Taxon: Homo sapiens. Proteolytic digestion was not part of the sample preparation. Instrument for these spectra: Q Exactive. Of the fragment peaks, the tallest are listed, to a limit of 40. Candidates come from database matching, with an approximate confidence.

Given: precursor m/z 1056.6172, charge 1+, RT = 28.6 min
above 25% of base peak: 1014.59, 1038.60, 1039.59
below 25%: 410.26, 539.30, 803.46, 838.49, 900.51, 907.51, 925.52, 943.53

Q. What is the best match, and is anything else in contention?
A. RPREVTVSL
Estimated confidence: 0.95
Lower-ranked matches: RPRSDSLIL [0.05]

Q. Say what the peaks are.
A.
mz,ion
410.26,b3
539.30,b4
803.46,y7
838.49,b7
900.51,y8
907.51,b8-H2O
925.52,b8
1038.60,p-H2O
1039.59,p-NH3

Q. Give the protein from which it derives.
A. Phosphoinositide 3-kinase regulatory subunit 6 (PIK3R6, Q5UE93), residues 602 to 610.

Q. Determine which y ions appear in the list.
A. y7 and y8.

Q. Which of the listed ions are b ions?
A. b3, b4, b7 and b8.

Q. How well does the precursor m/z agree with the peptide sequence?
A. Since the calculated m/z is 1056.6160, the error works out to +1.1 ppm.